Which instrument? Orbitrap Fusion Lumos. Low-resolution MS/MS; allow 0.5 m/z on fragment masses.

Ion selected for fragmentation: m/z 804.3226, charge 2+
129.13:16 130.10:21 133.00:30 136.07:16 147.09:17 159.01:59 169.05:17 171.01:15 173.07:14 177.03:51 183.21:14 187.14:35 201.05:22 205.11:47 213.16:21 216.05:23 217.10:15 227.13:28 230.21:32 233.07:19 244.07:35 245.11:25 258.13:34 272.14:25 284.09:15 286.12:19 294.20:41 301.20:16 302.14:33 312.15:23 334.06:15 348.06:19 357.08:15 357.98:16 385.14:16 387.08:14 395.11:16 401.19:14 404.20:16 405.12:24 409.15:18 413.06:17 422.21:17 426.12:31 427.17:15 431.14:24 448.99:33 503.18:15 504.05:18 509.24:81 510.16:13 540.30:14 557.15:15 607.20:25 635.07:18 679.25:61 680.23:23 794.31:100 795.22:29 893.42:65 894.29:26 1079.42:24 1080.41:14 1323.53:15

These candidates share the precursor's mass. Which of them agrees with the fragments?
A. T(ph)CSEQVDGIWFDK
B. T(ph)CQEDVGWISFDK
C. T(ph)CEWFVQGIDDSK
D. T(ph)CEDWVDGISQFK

Candidate D.

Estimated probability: 0.99
Explained peaks: 129.13 y1-H2O+, 130.10 y1-NH3+, 147.09 y1+, 159.01 imm. W, 294.20 y2+, 404.20 y3-H2O+, 405.12 y3-NH3+, 422.21 y3+, 431.14 b4-H3PO4+, 509.24 y4+, 510.16 y4+ 13C, 540.30 y9++, 679.25 y6+, 680.23 y6+ 13C, 794.31 y7+, 893.42 y8+, 894.29 y8+ 13C, 1079.42 y9+, 1080.41 y9+ 13C, 1323.53 y11+